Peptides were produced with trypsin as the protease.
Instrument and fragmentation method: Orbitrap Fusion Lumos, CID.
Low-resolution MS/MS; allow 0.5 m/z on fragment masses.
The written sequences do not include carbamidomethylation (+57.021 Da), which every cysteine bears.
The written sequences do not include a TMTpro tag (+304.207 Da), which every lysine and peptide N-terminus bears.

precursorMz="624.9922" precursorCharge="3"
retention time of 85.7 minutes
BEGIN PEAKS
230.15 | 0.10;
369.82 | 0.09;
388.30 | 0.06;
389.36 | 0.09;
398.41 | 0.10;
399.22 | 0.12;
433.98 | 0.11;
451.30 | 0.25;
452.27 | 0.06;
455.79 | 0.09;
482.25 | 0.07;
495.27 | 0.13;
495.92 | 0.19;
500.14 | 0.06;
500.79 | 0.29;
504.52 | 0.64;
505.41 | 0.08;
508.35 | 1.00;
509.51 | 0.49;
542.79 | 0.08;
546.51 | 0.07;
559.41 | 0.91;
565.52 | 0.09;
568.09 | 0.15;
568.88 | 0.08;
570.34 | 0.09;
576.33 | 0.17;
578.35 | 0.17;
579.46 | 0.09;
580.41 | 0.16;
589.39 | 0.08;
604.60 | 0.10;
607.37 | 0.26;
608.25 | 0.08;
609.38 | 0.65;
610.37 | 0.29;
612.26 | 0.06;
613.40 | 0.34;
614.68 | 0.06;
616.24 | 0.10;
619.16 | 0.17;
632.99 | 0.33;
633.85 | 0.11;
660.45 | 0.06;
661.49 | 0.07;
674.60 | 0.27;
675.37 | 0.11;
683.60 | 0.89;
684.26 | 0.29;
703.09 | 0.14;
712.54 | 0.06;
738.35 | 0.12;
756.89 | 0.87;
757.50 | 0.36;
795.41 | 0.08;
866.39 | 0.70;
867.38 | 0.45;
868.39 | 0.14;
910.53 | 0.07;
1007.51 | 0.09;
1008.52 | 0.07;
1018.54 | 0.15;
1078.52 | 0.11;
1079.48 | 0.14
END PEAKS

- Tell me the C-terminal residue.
  That is lysine (K).

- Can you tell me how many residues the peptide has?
  It contains 10 residues.

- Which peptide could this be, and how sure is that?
  CICQPDWTGK 99%

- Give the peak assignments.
  508.35 = y_2 | 559.41 = y_7-H2O++ | 683.60 = b_8++ | 866.39 = b_4 | 609.38 = y_3 | 504.52 = y_6++ | 867.38 = b_4 13C | 632.99 = b_7++ | 610.37 = y_3 13C | 451.30 = y_1 | 619.16 = parent-H2O+++ | 578.35 = b_2 | 495.27 = y_6-H2O++ | 738.35 = b_3 | 1078.52 = b_6 | 398.41 = y_4++ | 1007.51 = y_6 | 455.79 = y_5++ | 795.41 = y_4 | 482.25 = b_5++ | 910.53 = y_5 | 452.27 = y_1 13C

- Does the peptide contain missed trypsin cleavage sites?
  It has none.

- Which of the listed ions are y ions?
  y1, y2, y3, y4, y5 and y6.